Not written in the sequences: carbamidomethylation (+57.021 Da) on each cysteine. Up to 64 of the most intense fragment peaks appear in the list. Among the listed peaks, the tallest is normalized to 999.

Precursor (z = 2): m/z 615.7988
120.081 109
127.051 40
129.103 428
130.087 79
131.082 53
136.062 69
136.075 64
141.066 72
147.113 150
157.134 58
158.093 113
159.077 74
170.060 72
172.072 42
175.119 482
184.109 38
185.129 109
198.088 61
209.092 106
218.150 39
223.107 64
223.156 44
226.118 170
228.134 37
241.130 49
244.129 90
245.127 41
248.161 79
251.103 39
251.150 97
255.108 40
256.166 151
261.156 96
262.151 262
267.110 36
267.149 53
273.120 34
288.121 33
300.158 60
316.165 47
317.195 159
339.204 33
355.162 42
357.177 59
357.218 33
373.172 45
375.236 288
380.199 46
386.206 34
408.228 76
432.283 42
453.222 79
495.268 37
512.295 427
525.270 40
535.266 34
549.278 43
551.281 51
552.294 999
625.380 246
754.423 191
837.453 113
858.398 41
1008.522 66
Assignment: GTGNM(+15.99)ELHLSR - 0.99
Modifications: oxidation on M5
Formula: C49H83N17O18S
Mass error: +0.6 ppm
Explained intensity: 36%
Cleavages seen: 7 of 10
From protein: Transcription termination factor Rho (rho, B4F1V5)
Residues: 337-347
Stretches of unproven order: G1-T2, G3-M5
Peak assignments:
120.081 109 unknown
127.051 40 unknown
129.103 428 unknown
130.087 79 unknown
131.082 53 a2
136.062 69 unknown
136.075 64 unknown
141.066 72 b2-H2O
147.113 150 unknown
157.134 58 unknown
158.093 113 y1-NH3
159.077 74 b2
170.060 72 unknown
172.072 42 unknown
175.119 482 y1
184.109 38 unknown
185.129 109 unknown
198.088 61 b3-H2O
209.092 106 unknown
218.150 39 unknown
223.107 64 unknown
223.156 44 unknown
226.118 170 unknown
228.134 37 unknown
241.130 49 unknown
244.129 90 unknown
245.127 41 y2-NH3
248.161 79 unknown
251.103 39 unknown
251.150 97 unknown
255.108 40 internal TGN-H2O
256.166 151 unknown
261.156 96 unknown
262.151 262 y2
267.110 36 unknown
267.149 53 unknown
273.120 34 internal TGN
288.121 33 unknown
300.158 60 unknown
316.165 47 unknown
317.195 159 unknown
339.204 33 unknown
355.162 42 unknown
357.177 59 unknown
357.218 33 unknown
373.172 45 unknown
375.236 288 y3
380.199 46 unknown
386.206 34 unknown
408.228 76 unknown
432.283 42 unknown
453.222 79 unknown
495.268 37 y4-NH3
512.295 427 y4
525.270 40 unknown
535.266 34 unknown
549.278 43 unknown
551.281 51 unknown
552.294 999 unknown
625.380 246 y5
754.423 191 y6
837.453 113 unknown
858.398 41 unknown
1008.522 66 y9-CH4SO

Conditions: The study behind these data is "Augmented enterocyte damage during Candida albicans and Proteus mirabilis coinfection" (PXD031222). Species listed for the study: Candida albicans and Proteus mirabilis HI4320. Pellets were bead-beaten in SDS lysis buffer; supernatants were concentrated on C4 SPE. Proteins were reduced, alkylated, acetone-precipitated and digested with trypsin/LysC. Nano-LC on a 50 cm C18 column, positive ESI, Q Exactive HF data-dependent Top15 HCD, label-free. Sample details: strain: HI4320; medium: KBM cell culture medium; treatment: none (unconditioned medium); time: 5 h. Digestion enzyme: trypsin. For these measurements the instrument was Q Exactive HF.